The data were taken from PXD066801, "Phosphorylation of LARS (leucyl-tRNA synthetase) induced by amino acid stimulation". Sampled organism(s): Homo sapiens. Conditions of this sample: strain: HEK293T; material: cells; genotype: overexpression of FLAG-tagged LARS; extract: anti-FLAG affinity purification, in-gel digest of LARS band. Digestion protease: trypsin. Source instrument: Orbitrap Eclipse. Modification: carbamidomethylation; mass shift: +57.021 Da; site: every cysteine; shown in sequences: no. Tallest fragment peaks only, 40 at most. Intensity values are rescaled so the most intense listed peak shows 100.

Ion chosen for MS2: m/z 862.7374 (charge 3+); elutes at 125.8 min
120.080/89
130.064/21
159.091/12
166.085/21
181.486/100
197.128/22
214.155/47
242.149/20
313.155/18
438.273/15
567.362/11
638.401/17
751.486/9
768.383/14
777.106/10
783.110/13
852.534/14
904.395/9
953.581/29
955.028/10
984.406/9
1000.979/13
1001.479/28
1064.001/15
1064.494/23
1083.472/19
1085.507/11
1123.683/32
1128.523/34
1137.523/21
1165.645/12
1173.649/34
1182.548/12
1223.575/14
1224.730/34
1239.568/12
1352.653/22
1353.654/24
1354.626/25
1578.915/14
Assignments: 166.085 [y1 +F], 313.155 [y2 +F], 1137.523 [y9], 984.406 [b9], 1083.472 [b10 +V], 1182.548 [b11 +V], 1239.568 [b12 +G], 1352.653 [b13 +I], 1000.979 [b19²⁺], 1128.523 [b21-H2O²⁺], 120.080 [immonium F], 159.091 [immonium W], 1001.479 [b19²⁺ 13C], 1353.654 [b13 13C]
Best match: VEMEDAHTAVVGIPHGLEDWSFF [90%]
Molecular formula: C118H168N28O36S
Monoisotopic mass: 2585.1897 Da
Error: +0.3 ppm
Explained intensity: 37%
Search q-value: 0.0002
Protein's organism: Homo sapiens
Termini: one end was not made by the enzyme
Stretches of unproven order: V1-A9, H15-D19, W20-S21